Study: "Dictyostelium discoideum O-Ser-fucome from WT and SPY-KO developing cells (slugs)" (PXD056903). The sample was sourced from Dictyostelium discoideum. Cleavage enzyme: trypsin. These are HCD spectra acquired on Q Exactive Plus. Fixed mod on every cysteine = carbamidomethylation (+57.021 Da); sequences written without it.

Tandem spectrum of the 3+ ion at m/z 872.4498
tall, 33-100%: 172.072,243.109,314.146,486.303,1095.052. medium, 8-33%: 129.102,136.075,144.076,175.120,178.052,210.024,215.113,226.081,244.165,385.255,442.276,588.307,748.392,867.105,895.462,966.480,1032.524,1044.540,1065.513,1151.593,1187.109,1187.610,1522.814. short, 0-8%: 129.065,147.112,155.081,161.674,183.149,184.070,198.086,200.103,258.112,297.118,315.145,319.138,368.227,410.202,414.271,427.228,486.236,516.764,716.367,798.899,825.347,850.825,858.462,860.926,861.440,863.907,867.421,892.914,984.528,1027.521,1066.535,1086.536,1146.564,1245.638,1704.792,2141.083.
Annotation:
175.120  y(1)
385.255  y(3)
486.303  y(4)
748.392  y(6)
895.462  y(7)
1032.524  y(8)
516.764  y(8)^2
1146.564  y(9)
1245.638  y(10)
858.462  y(14)^2
966.480  y(16)^2
1044.540  y(18)^2
1095.052  y(19)^2
1151.593  y(20)^2
1187.109  y(21)^2
172.072  b(2)
243.109  b(3)
314.146  b(4)
427.228  b(5)
860.926  b(17)^2
1065.513  b(20)^2
368.227  y(3)-NH3
1086.536  y(19)-NH3^2
226.081  b(3)-NH3
297.118  b(4)-NH3
410.202  b(5)-NH3
144.076  a(2)
215.113  a(3)
129.065  internal GA
200.103  internal GAA
1187.610  y(21)^2 isotope
Peptide matches: {"NGAAITGVTDRNTVVNHFFDTPIR": "almost certain, 99%"}
Mods: none
Elemental formula: C114H179N35O36
Precursor mass error: +0.9 ppm
Explained intensity: 70%
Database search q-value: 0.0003